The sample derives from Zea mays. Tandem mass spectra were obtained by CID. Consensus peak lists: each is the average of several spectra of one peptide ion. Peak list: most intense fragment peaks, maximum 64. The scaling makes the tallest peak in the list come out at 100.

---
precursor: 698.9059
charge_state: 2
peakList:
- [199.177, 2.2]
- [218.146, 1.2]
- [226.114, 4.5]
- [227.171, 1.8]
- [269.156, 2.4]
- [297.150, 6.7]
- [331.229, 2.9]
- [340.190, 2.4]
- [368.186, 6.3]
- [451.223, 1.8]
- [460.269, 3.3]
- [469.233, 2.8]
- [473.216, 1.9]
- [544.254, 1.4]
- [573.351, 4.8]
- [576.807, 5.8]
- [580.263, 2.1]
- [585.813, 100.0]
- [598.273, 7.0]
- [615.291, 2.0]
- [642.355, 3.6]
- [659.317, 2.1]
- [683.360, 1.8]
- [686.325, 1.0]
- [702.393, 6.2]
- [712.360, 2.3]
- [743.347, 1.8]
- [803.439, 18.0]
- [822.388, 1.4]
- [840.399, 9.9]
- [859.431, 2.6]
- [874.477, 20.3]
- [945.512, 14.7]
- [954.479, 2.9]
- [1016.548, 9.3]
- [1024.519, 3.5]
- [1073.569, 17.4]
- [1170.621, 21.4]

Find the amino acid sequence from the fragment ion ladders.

The precursor has m/z 698.9059 and charge 2+, which gives a neutral mass of 1395.797 Da.

y series, C-terminal residue first, counted from water plus a proton (19.018):
y2 218.146: +199.128 = a gap consistent with A + K
y3 331.229: +113.083 = L/I
y4 460.269: +129.040 = E
y5 573.351: +113.082 = L/I
y6 702.393: +129.042 = E
y7 803.439: +101.046 = T
y8 874.477: +71.038 = A
y9 945.512: +71.035 = A
y10 1016.548: +71.036 = A
y11 1073.569: +57.021 = G
y12 1170.621: +97.052 = P
Spacing between the final y ion and MH+: 226.18 = a gap consistent with L/I + L/I

Partial sequence: [226.18 Da]PGAAATELEL[199.128 Da]. L stands for leucine or isoleucine, which have the same mass.

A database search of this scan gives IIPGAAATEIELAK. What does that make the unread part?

II weighs 226.168, for the gap of 226.18.
AK weighs 199.132, for the gap of 199.128.
Calculated mass 1395.797 Da; observed 1395.797 Da.

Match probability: 99%
Interpreted peaks: y2 = 218.146, y3 = 331.229, y4 = 460.269, y5 = 573.351, y6 = 702.393, y7 = 803.439, y8 = 874.477, y9 = 945.512, y10 = 1016.548, y11 = 1073.569, y12 = 1170.621, y12 2+ = 585.813, y13 2+ = 642.355, b2 = 227.171, y12-H2O 2+ = 576.807, a2 = 199.177, internal PGA = 226.114, internal PGAA = 297.150, internal PGAAA = 368.186, internal PGAAAT = 469.233, internal TEIE = 473.216